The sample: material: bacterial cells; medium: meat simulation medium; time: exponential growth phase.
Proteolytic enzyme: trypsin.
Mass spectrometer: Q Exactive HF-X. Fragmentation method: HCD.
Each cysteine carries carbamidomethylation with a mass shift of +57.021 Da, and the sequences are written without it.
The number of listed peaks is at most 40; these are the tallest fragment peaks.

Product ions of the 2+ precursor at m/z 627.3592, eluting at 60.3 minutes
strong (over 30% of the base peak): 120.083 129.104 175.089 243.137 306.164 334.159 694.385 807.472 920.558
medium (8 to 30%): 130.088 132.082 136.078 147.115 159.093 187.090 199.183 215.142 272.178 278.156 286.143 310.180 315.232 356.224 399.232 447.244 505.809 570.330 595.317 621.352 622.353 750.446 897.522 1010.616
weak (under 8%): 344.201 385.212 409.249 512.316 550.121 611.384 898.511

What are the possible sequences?
FWIIVGEVYK (very strong)

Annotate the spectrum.
120.083	F immonium
129.104	y1-H2O
130.088	y1-NH3
136.078	Y immonium
147.115	y1
159.093	W immonium
286.143	internal-VGE
306.164	a2
310.180	y2
334.159	b2
385.212	internal-VGEV
399.232	internal-IVGE
409.249	y3
447.244	b3
595.317	y5
694.385	y6
807.472	y7
920.558	y8

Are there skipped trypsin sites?
No missed cleavages.

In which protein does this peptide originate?
ABC transporter permease (RAK27_06870, A0AAW9K3U4, Carnobacterium maltaromaticum), residues 4 to 13.

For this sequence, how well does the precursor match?
The calculated m/z comes out at 627.3501, for an error of +14.5 ppm.